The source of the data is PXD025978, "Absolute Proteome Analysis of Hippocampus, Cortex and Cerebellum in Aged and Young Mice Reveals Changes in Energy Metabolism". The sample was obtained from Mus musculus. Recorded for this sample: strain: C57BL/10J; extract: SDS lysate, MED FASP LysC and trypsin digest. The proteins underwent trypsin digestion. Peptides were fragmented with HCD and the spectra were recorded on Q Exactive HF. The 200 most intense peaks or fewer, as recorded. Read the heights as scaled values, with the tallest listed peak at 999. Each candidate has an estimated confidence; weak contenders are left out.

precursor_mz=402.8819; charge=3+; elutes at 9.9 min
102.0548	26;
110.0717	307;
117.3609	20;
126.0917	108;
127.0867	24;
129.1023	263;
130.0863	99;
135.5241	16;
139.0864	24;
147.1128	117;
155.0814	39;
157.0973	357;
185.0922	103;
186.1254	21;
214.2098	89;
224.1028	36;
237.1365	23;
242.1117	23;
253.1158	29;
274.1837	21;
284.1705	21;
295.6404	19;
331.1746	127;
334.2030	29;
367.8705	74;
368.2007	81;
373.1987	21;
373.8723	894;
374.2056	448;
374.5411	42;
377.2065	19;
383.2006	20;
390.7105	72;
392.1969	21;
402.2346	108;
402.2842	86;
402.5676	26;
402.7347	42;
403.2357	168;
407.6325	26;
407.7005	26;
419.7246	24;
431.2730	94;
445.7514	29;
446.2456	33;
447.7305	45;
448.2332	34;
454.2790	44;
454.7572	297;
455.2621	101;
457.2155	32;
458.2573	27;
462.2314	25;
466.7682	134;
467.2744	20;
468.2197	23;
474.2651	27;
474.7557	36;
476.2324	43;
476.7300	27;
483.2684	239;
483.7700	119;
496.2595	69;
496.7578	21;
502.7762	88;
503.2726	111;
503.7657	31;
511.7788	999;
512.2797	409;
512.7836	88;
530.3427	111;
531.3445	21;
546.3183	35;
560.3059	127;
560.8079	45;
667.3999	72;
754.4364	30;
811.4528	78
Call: SPGGPGSHVRQK, 0.99
Mods: none | Elemental formula: C50H83N19O16 | Calculated mass: 1205.6265 Da | Precursor mass error: -2.2 ppm | Matched intensity: 74% | Bonds covered: 10 of 11 | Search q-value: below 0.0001 | Protein: Tripartite motif-containing protein 3 (Trim3, Q9R1R2) | Position in protein: 437-448 | Species: Mus musculus | Precursor neutral mass: 1205.624 Da | Residues the ladder does not order: R10-Q11
Explained peaks: y1 (147.1128); y3 (431.2730); y4 (530.3427); y5 (667.3999); y5++ (334.2030); y6 (754.4364); y7 (811.4528); y8++ (454.7572); y9++ (483.2684); y10++ (511.7788); y11++ (560.3059); y11+++ (373.8723); b2 (185.0922); b3 (242.1117); y1-H2O (129.1023); y1-NH3 (130.0863); y8-H2O++ (445.7514); y8-NH3++ (446.2456); y9-H2O++ (474.2651); y9-NH3++ (474.7557); y10-H2O++ (502.7762); b3-H2O (224.1028); a2 (157.0973); internal-PG-CO (127.0867); internal-PG (155.0814); internal-HV (237.1365); Imm-H (110.0717); y11+++ iso1 (374.2056); y11+++ iso2 (374.5411); y8++ iso1 (455.2621); y9++ iso1 (483.7700); y10++ iso1 (512.2797); y10++ iso2 (512.7836); y4 iso1 (531.3445); y11++ iso1 (560.8079)